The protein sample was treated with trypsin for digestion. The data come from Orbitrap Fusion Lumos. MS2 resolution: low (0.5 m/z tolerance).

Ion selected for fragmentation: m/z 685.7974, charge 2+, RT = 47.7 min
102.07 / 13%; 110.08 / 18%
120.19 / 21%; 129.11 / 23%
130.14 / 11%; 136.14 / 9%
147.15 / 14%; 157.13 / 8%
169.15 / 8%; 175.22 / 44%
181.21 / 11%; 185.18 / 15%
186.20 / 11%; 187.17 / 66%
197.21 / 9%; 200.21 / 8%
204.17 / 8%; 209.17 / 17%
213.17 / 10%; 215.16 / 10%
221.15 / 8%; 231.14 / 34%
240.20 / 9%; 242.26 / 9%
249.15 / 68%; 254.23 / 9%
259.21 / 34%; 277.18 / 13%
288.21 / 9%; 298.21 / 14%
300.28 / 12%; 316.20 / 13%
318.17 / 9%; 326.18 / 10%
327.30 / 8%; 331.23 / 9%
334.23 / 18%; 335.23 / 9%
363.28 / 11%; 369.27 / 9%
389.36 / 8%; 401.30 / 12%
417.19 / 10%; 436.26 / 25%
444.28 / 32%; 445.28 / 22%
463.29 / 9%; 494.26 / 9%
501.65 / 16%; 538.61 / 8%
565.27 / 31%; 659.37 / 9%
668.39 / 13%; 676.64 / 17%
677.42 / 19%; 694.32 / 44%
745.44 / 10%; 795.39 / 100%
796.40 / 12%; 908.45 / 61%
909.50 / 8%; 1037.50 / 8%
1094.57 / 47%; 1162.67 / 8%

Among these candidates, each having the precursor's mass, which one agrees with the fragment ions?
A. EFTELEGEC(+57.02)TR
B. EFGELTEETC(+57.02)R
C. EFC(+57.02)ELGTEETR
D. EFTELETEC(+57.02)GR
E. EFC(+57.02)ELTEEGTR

B (EFGELTEETC(+57.02)R). How many b and y ions does each candidate match? 5 for A, 13 for B, 4 for C, 3 for D and 4 for E.

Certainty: 99%
Peak assignments: 175.22: y1; 335.23: y2; 436.26: y3; 565.27: y4; 694.32: y5; 795.39: y6; 908.45: y7; 1037.50: y8; 1094.57: y9; 277.18: b2; 334.23: b3; 463.29: b4; 677.42: b6; 157.13: y1-H2O; 318.17: y2-NH3; 389.36: y6-H2O²⁺; 259.21: b2-H2O; 316.20: b3-H2O; 659.37: b6-H2O; 102.07: a1; 249.15: a2; 120.19: immonium F; 796.40: y6 iso1; 909.50: y7 iso1